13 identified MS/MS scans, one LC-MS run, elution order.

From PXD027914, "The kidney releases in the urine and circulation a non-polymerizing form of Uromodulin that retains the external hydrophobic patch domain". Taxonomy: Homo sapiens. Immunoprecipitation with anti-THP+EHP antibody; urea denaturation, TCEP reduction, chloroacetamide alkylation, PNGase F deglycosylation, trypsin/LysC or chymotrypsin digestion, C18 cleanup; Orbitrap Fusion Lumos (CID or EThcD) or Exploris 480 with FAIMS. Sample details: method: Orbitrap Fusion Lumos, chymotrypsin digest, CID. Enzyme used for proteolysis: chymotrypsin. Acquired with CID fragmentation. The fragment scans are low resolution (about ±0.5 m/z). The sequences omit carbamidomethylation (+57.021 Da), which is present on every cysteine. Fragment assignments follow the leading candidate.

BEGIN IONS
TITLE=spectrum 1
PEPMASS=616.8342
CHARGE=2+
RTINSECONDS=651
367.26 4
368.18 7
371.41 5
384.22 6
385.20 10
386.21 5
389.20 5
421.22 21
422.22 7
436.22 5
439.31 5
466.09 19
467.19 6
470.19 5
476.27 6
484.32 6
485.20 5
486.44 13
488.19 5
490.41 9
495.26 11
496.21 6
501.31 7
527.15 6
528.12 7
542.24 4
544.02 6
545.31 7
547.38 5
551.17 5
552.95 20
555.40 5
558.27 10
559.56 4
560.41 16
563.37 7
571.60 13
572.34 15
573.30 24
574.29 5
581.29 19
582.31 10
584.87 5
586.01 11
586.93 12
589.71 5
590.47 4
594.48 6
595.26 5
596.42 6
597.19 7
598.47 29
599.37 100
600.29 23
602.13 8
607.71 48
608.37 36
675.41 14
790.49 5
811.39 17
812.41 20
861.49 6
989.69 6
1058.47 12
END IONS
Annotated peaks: 389.20 -> y_3+ | 476.27 -> y_4+ | 547.38 -> y_5+ | 675.41 -> y_6+ | 790.49 -> y_7+ | 861.49 -> y_8+ | 989.69 -> y_9+ | 495.26 -> y_9++ | 552.95 -> y_10++ | 558.27 -> b_5+ | 486.44 -> y_9-H2O++ | 607.71 -> prec-H2O++
Match: KDQADKASTRL - secure
Mass error: +1.4 ppm; Source protein: Myosin-9 (MYH9, P35579); Order taken from the database: T9-L11

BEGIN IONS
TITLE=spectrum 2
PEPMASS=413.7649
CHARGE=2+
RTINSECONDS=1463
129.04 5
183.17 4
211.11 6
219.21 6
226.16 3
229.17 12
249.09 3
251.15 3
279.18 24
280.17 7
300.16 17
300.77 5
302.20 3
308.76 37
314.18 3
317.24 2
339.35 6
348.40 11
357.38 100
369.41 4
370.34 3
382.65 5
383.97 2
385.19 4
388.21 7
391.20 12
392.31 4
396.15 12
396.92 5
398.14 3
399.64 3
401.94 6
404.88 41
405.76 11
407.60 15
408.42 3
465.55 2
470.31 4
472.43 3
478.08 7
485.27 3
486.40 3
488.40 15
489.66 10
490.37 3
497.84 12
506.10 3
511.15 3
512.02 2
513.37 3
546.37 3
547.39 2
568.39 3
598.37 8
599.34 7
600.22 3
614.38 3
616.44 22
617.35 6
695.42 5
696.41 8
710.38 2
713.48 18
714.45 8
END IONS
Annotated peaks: 229.17 -> y_2+ | 488.40 -> y_4+ | 616.44 -> y_5+ | 308.76 -> y_5++ | 713.48 -> y_6+ | 470.31 -> b_4+ | 598.37 -> b_5+ | 695.42 -> b_6+ | 696.41 -> y_6-NH3+ | 183.17 -> a_2+ | 357.38 -> y_3+ or y_6++ | 404.88 -> prec-H2O++ | 617.35 -> y_5+ 13C | 714.45 -> y_6+ 13C
Match: LPKMKPL - secure
Mass error: +0.7 ppm; Source protein: Beta-galactosidase (GLB1, P16278); Order taken from the database: none

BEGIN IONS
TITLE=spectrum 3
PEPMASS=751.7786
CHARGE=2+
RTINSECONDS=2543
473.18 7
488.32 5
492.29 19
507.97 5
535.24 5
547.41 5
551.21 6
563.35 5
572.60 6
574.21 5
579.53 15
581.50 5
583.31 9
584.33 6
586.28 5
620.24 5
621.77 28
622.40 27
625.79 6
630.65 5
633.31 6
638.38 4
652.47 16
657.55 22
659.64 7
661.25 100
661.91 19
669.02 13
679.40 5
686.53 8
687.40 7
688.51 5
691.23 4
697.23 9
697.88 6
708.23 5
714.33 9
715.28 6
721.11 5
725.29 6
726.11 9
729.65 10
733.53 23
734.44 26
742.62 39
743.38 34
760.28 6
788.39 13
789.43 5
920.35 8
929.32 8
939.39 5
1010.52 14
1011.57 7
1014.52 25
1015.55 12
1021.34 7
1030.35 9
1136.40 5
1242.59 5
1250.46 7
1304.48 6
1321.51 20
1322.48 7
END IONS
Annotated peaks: 583.31 -> y_5+ | 929.32 -> y_8+ | 1030.35 -> y_9+ | 473.18 -> b_4+ | 574.21 -> b_5+ | 760.28 -> b_7+ | 920.35 -> b_8+ | 1021.34 -> b_9+ | 1136.40 -> b_10+ | 1250.46 -> b_11+ | 1321.51 -> b_12+ | 725.29 -> y_6-H2O+ | 1304.48 -> b_12-NH3+ | 742.62 -> prec-H2O++ | 1322.48 -> b_12+ 13C
Match: WNGDTGECTDNAY - secure
Mass error: +0.7 ppm; Source protein: Kininogen-1 (KNG1, P01042); Order taken from the database: W1-D4, G6-E7

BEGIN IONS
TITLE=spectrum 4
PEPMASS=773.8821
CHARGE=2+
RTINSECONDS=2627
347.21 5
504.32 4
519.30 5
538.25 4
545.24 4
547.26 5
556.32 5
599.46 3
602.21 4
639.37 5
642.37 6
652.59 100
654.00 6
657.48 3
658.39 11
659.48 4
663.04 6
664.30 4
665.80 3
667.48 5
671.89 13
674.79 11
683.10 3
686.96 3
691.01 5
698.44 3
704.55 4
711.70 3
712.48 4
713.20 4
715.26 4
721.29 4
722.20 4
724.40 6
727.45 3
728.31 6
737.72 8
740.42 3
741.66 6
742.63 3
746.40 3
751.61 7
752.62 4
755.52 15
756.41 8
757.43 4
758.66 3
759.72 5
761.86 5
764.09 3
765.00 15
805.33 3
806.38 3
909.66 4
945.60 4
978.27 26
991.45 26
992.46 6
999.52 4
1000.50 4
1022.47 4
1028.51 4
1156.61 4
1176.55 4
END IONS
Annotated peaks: 519.30 -> y_4+ | 991.45 -> y_8+ | 1176.55 -> y_10+ | 674.79 -> y_12++ | 556.32 -> b_6+ | 1028.51 -> b_10+ | 1156.61 -> b_11+ | 671.89 -> b_13++ | 538.25 -> b_6-H2O+ | 765.00 -> prec-H2O++ | 992.46 -> y_8+ 13C
Match: VVATGQPEM(ox)VKGEW - secure
Mass error: -0.1 ppm; Source protein: C-1-tetrahydrofolate synthase, cytoplasmic (MTHFD1, P11586); Order taken from the database: A3-T4, G5-Q6, P7-V10, G12-E13

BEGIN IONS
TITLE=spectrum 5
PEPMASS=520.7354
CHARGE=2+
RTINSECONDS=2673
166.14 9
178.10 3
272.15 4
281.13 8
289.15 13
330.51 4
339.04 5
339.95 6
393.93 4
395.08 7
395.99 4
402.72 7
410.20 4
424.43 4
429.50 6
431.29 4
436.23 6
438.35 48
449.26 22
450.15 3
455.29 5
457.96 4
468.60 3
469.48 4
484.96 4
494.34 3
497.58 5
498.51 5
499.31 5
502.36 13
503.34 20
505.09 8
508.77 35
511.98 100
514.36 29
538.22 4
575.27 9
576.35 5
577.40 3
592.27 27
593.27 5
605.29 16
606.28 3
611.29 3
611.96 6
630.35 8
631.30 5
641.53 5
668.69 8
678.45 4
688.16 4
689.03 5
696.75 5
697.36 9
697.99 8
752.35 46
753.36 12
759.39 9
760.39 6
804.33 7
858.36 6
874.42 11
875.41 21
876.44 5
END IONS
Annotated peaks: 166.14 -> y_1+ | 449.26 -> y_4+ | 605.29 -> y_5+ | 752.35 -> y_6+ | 289.15 -> b_2+ | 436.23 -> b_3+ | 592.27 -> b_4+ | 804.33 -> b_6+ | 875.41 -> b_7+ | 438.35 -> b_7++ | 431.29 -> y_4-H2O+ | 272.15 -> b_2-NH3+ | 575.27 -> b_4-NH3+ | 858.36 -> b_7-NH3+ | 511.98 -> prec-H2O++ | 450.15 -> y_4+ 13C | 576.35 -> b_4-NH3+ 13C | 593.27 -> b_4+ 13C | 606.28 -> y_5+ 13C | 753.36 -> y_6+ 13C | 876.44 -> b_7+ 13C
Match: CQFRPDAF - secure
Mass error: +1.6 ppm; Source protein: Carboxypeptidase N subunit 2 (CPN2, P22792); Order taken from the database: C1-Q2, P5-D6

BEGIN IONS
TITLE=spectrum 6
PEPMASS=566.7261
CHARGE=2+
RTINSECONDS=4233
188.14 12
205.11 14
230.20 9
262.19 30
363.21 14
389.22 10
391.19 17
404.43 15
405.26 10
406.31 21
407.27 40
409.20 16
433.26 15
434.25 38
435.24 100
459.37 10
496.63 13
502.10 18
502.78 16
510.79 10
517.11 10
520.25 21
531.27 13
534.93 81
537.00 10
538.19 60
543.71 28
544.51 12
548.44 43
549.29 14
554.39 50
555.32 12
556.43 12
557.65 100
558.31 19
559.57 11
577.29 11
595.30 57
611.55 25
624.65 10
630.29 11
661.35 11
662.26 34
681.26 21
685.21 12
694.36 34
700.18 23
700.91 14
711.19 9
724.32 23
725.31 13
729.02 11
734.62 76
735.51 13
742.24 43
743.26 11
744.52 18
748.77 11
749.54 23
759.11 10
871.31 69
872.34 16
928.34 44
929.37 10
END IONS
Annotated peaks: 205.11 -> y_1+ | 262.19 -> y_2+ | 409.20 -> y_3+ | 538.19 -> y_4+ | 685.21 -> y_5+ | 742.24 -> y_6+ | 391.19 -> b_4+ | 595.30 -> b_6+ | 724.32 -> b_7+ | 871.31 -> b_8+ | 928.34 -> b_9+ | 577.29 -> b_6-H2O+ | 363.21 -> a_4+ | 557.65 -> prec-H2O++ | 725.31 -> b_7+ 13C | 743.26 -> y_6+ 13C | 872.34 -> b_8+ 13C | 929.37 -> b_9+ 13C
Match: VSGFGM(ox)EM(ox)GW - secure
Mass error: +1.0 ppm; Source protein: Complement C1r subcomponent-like protein (C1RL, Q9NZP8); Order taken from the database: V1-F4

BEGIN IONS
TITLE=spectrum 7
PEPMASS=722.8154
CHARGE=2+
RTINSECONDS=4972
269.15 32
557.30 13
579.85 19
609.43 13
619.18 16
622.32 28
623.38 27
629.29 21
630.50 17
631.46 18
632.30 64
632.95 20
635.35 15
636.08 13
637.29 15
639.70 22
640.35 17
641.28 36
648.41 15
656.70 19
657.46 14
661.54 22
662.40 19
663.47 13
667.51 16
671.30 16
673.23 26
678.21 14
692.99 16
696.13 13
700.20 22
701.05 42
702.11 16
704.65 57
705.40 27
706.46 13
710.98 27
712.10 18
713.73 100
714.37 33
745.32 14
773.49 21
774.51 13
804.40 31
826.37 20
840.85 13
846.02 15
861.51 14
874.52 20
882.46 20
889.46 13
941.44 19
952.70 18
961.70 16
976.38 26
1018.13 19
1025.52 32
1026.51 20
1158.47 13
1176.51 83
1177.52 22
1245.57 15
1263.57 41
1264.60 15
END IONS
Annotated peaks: 269.15 -> y_2+ | 641.28 -> y_6+ | 826.37 -> y_9+ | 941.44 -> y_10+ | 619.18 -> b_6+ | 804.40 -> b_9+ | 861.51 -> b_10+ | 976.38 -> b_11+ | 1176.51 -> b_13+ | 1263.57 -> b_14+ | 1158.47 -> b_13-H2O+ | 1245.57 -> b_14-H2O+ | 713.73 -> prec-H2O++ | 1177.52 -> b_13+ 13C | 1264.60 -> b_14+ 13C
Match: VAGFEDGGAGDSLSY - secure
Mass error: +0.6 ppm; Source protein: Microfibril-associated glycoprotein 4 (MFAP4, P55083); Order taken from the database: V1-E5, G7-A9, S12-L13

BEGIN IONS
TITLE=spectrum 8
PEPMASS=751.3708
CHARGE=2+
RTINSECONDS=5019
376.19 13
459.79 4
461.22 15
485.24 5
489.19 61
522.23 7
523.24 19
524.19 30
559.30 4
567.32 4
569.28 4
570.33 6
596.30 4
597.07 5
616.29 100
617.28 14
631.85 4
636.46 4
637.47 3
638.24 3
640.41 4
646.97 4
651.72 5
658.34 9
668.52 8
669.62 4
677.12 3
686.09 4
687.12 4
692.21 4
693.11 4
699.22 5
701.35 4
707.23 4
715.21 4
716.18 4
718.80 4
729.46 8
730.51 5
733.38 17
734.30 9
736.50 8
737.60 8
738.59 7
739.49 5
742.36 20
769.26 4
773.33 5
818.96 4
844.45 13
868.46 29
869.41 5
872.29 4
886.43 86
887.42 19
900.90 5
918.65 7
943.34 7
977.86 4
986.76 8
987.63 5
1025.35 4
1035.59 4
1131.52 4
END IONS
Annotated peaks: 616.29 -> y_6+ | 729.46 -> y_7+ | 844.45 -> y_8+ | 1131.52 -> y_11+ | 658.34 -> b_7+ | 773.33 -> b_8+ | 886.43 -> b_9+ | 569.28 -> b_6-H2O+ | 640.41 -> b_7-H2O+ | 868.46 -> b_9-H2O+ | 742.36 -> prec-H2O++ | 617.28 -> y_6+ 13C | 730.51 -> y_7+ 13C | 869.41 -> b_9-H2O+ 13C | 887.42 -> b_9+ 13C
Match: AVTVTDADIGPNSEL - probable
Mass error: -2.5 ppm; Source protein: Protocadherin Fat 4 (FAT4, Q6V0I7); Order taken from the database: A1-V4, T5-A7, G10-L15

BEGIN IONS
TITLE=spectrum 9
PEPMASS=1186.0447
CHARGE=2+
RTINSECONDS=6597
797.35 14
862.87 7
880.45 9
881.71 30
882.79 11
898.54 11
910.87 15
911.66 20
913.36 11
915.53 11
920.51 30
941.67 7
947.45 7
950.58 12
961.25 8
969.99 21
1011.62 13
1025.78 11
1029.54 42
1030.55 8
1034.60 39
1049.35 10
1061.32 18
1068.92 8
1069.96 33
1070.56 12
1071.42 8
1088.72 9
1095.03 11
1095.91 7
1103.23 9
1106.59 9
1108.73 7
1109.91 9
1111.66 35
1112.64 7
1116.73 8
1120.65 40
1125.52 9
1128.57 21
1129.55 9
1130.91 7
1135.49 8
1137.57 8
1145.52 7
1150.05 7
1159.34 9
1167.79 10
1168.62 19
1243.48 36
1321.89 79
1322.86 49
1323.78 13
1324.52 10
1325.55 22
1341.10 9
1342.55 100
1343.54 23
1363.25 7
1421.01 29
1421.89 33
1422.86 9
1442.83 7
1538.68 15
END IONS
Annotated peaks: 1029.54 -> y_9+ | 1128.57 -> y_10+ | 947.45 -> y_16++ | 1342.55 -> b_11+ | 1538.68 -> b_13+ | 862.87 -> b_14++ | 920.51 -> b_15++ | 1034.60 -> b_17++ | 1069.96 -> b_18++ | 1120.65 -> b_19++ | 1324.52 -> b_11-H2O+ | 1325.55 -> b_11-NH3+ | 1243.48 -> b_10+ or y_11+ | 1030.55 -> y_9+ 13C | 1129.55 -> y_10+ 13C | 1343.54 -> b_11+ 13C
Match: CSACHNERLDVPVWDVEATL - secure
Mass error: +0.7 ppm; Source protein: Sulfhydryl oxidase 1 (QSOX1, O00391); Order taken from the database: C1-C4, H5-D10, P12-V13, V16-E17

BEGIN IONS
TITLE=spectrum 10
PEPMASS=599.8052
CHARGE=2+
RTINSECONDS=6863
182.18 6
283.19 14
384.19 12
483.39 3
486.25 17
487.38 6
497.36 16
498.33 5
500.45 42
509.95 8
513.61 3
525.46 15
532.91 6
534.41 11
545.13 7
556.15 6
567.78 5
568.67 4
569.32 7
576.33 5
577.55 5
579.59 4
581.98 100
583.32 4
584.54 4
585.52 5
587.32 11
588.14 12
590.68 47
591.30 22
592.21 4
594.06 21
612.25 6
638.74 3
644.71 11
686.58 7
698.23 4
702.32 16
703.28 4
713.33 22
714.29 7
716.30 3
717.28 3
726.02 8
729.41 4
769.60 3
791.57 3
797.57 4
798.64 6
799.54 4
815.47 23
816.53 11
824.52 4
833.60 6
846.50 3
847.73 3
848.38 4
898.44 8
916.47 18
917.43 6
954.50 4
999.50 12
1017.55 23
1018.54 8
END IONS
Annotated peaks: 182.18 -> y_1+ | 283.19 -> y_2+ | 384.19 -> y_3+ | 497.36 -> y_4+ | 612.25 -> y_5+ | 713.33 -> y_6+ | 486.25 -> b_4+ | 587.32 -> b_5+ | 702.32 -> b_6+ | 815.47 -> b_7+ | 916.47 -> b_8+ | 1017.55 -> b_9+ | 569.32 -> b_5-H2O+ | 898.44 -> b_8-H2O+ | 999.50 -> b_9-H2O+ | 590.68 -> prec-H2O++ | 487.38 -> b_4+ 13C | 498.33 -> y_4+ 13C | 703.28 -> b_6+ 13C | 714.29 -> y_6+ 13C | 816.53 -> b_7+ 13C | 917.43 -> b_8+ 13C | 1018.54 -> b_9+ 13C
Match: ICLVTDLTTY - secure
Mass error: +0.6 ppm; Order taken from the database: I1-V4

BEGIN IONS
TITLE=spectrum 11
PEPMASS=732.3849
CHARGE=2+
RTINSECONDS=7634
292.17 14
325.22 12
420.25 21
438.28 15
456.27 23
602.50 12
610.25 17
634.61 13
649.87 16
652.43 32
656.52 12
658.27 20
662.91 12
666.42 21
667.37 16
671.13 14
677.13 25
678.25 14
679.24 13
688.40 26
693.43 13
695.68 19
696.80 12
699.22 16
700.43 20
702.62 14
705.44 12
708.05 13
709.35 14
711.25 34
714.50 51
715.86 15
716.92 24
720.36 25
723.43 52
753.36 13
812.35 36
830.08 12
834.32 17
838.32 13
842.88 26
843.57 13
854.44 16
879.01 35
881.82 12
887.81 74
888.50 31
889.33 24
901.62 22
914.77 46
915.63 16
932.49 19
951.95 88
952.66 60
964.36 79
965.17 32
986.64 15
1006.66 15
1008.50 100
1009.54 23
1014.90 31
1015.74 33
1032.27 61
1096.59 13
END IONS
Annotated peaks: 610.25 -> y_5+ | 711.25 -> y_6+ | 812.35 -> y_7+ | 1008.50 -> y_9+ | 456.27 -> b_4+ | 652.43 -> b_6+ | 753.36 -> b_7+ | 854.44 -> b_8+ | 1096.59 -> b_10+ | 325.22 -> b_3-H2O+ | 438.28 -> b_4-H2O+ | 723.43 -> prec-H2O++ | 1009.54 -> y_9+ 13C
Match: LQTLPVTTEIDSF - probable
Mass error: -0.2 ppm; Source protein: Lipopolysaccharide-binding protein (LBP, P18428); Order taken from the database: L1-L4, P5-V6, E9-I10, D11-F13

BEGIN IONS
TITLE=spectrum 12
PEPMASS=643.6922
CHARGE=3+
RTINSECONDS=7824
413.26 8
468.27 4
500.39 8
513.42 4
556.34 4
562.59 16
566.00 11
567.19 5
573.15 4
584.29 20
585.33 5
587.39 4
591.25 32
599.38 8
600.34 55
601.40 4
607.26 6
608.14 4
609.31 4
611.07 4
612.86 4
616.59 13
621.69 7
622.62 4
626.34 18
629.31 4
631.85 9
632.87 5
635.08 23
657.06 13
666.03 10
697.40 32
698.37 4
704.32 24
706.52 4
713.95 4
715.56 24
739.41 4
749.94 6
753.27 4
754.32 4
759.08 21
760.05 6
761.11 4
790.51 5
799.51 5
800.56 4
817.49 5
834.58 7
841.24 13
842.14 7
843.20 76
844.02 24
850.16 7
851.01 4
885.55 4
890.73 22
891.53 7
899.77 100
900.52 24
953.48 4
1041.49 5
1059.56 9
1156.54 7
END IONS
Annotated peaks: 413.26 -> y_4+ | 500.39 -> y_5+ | 599.38 -> y_6+ | 799.51 -> y_8+ | 566.00 -> b_10++ | 616.59 -> b_11++ | 666.03 -> b_12++ | 715.56 -> b_13++ | 759.08 -> b_14++ | 843.20 -> b_16++ | 899.77 -> b_17++ | 600.34 -> b_5-H2O+ | 890.73 -> b_17-H2O++ | 601.40 -> b_5-H2O+ 13C
Match: YIDPEKGDIVTVVSPALL - probable
Mass error: +2.1 ppm; Source protein: Cadherin-13 (CDH13, P55290); Order taken from the database: Y1-V10, P15-A16

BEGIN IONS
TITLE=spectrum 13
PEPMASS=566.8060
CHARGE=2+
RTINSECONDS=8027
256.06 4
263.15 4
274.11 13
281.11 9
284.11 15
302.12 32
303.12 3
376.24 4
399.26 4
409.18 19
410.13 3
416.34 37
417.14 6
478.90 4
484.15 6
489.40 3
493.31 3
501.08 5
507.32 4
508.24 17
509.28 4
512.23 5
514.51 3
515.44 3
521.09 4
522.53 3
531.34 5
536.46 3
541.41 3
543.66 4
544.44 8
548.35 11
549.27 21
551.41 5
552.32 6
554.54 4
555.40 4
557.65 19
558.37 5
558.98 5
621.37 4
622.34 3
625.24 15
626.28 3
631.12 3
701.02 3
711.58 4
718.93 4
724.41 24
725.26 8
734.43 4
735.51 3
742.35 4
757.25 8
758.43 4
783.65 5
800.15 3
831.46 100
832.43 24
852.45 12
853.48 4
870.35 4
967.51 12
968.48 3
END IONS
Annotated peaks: 281.11 -> y_2+ | 409.18 -> y_3+ | 508.24 -> y_4+ | 621.37 -> y_5+ | 734.43 -> y_6+ | 831.46 -> y_7+ | 416.34 -> y_7++ | 302.12 -> b_2+ | 399.26 -> b_3+ | 512.23 -> b_4+ | 625.24 -> b_5+ | 724.41 -> b_6+ | 852.45 -> b_7+ | 967.51 -> b_8+ | 263.15 -> y_2-H2O+ | 284.11 -> b_2-H2O+ | 274.11 -> a_2+ | 557.65 -> prec-H2O++ | 410.13 -> y_3+ 13C | 626.28 -> b_5+ 13C | 725.26 -> b_6+ 13C | 832.43 -> y_7+ 13C | 853.48 -> b_7+ 13C | 968.48 -> b_8+ 13C
Match: DWPLLVKDF - secure
Mass error: +0.9 ppm; Source protein: Beta-glucuronidase (GUSB, P08236); Order taken from the database: D1-W2